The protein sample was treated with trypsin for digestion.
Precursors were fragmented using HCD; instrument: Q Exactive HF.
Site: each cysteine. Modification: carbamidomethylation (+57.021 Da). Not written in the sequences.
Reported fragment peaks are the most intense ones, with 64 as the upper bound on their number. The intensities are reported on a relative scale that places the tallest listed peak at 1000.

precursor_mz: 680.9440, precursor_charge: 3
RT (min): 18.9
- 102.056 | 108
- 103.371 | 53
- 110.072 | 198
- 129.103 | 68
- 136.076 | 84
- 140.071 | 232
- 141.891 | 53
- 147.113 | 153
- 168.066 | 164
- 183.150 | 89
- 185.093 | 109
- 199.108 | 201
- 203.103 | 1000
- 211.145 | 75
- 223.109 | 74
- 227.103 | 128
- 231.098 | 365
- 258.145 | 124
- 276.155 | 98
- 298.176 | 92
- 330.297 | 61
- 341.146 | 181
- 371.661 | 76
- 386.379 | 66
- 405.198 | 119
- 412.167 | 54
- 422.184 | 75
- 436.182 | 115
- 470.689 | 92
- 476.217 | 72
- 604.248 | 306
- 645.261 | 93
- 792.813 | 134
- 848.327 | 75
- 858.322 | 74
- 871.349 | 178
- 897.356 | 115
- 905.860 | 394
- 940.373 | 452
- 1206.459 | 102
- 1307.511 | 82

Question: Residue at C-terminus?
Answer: Residue: lysine (K).

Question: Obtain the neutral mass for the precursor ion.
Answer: 2039.810 Da [(m/z − 1.00728) × 3].

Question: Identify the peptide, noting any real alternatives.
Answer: TEPENYTHEPCYDEEK (confidence 99%)

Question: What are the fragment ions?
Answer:
| m/z | ion |
|---|---|
| 147.113 | y1+ |
| 276.155 | y2+ |
| 405.198 | y3+ |
| 203.103 | y3++ |
| 940.373 | y7+ |
| 470.689 | y7++ |
| 1206.459 | y9+ |
| 1307.511 | y10+ |
| 792.813 | y12++ |
| 905.860 | y14++ |
| 604.248 | y14+++ |
| 231.098 | b2+ |
| 129.103 | y1-H2O+ |
| 258.145 | y2-H2O+ |
| 645.261 | y10-H2O++ |
| 848.327 | y13-H2O++ |
| 897.356 | y14-NH3++ |
| 199.108 | int. EP-CO |
| 227.103 | int. EP |
| 341.146 | int. PEN |
| 102.056 | Imm-E |
| 110.072 | Imm-H |
| 136.076 | Imm-Y |